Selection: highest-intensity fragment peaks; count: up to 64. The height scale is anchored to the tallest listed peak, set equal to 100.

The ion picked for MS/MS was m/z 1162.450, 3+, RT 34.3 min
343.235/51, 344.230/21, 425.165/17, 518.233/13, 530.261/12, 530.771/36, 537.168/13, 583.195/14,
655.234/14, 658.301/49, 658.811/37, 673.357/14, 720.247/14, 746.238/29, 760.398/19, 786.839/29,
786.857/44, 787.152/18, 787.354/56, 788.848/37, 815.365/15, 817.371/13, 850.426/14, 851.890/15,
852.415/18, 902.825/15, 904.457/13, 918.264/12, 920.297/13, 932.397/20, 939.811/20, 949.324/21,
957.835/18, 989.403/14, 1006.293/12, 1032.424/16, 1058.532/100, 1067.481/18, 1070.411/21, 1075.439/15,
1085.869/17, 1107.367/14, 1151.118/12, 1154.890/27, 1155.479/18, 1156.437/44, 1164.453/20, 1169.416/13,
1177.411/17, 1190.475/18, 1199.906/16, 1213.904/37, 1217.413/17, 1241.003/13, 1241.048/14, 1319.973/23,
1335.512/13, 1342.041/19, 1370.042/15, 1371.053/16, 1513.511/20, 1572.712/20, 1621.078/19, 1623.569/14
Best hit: C(+57.02)SDGYYGDSTAGTSSDC(+57.02)QPC(+57.02)PC(+57.02)PGGSSC(+57.02)AVVPK picked at isotope +1, 55% or C(+57.02)SDGYYGDSTAGTSSDC(+57.02)Q(+0.98)PC(+57.02)PC(+57.02)PGGSSC(+57.02)AVVPK, 30%
Source protein: Laminin subunit gamma-1 (LAMC1, P11047)
Protein positions: 754-786
Organism: Homo sapiens
Precursor neutral mass: 3484.328 Da (M+1 peak)
Marked peaks (top candidate):
m/z 343.235: y3
m/z 658.301: y13++
m/z 673.357: y6
m/z 746.238: b6
m/z 760.398: y7
m/z 786.857: y15++
m/z 787.354: y15++ 13C
m/z 904.457: y9
m/z 1058.532: y11
m/z 1075.439: y20++
m/z 1156.437: parent-NH3+++
m/z 1177.411: b11
m/z 1370.042: y27++
m/z 1572.712: y15

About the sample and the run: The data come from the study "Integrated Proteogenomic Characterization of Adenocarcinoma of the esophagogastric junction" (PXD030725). Species sampled: Homo sapiens. Sample conditions: material: esophagogastric junction tissue. For digestion, trypsin was used. Instrument = autoflex.